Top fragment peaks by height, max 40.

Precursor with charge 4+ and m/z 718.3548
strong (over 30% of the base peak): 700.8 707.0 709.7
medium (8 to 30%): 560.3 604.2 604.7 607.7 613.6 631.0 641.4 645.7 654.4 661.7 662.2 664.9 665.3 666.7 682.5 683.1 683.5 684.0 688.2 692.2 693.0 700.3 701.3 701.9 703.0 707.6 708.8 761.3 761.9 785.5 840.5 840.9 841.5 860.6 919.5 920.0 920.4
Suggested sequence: GSFPKPSGFGAGTSAPRPQSNDSHQLSR - 60%
Observed mass: 2869.390 Da
Peak identities: 919.5 (y17 2+) | 701.3 (b7) | 840.5 (y15 2+)

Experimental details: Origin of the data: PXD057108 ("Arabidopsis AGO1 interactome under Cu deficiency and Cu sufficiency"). The sample analysed here came from Arabidopsis thaliana. Conditions of this sample: strain: Col-0; material: seedlings; time: 12 days growth; extract: Strep-Tactin affinity purification of TST-AGO1 complexes. The protein sample was treated with trypsin for digestion. Acquired on Orbitrap Fusion with CID. The fragment scans are low resolution (about ±0.5 m/z).